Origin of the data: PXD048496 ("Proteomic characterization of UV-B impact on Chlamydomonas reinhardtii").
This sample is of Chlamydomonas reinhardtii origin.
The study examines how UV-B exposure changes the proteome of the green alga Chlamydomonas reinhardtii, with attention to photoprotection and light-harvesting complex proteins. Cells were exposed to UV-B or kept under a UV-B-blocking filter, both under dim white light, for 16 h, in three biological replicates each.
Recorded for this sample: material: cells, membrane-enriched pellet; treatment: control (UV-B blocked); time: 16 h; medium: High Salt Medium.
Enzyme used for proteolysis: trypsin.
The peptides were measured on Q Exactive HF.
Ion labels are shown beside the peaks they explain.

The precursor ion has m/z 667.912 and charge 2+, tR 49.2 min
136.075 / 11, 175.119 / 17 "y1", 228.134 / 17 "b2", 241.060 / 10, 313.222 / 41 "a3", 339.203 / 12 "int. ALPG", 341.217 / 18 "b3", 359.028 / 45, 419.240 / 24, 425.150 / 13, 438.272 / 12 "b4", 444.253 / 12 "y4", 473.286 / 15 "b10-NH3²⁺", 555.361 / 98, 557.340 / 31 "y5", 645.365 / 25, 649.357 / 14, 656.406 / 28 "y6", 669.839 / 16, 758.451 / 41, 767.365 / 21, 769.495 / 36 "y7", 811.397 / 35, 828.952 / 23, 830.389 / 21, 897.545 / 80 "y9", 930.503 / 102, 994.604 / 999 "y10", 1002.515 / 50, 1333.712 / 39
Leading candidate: (+27.99)-KALPGALVLAPTR (prob. 60%); or K(+27.99)ALPGALVLAPTR (prob. 25%); or other (prob. 15%)
Protein match: RNA helicase (CHLRE_10g427700v5, A0A2K3D9L7)
Neutral mass: 1333.809 Da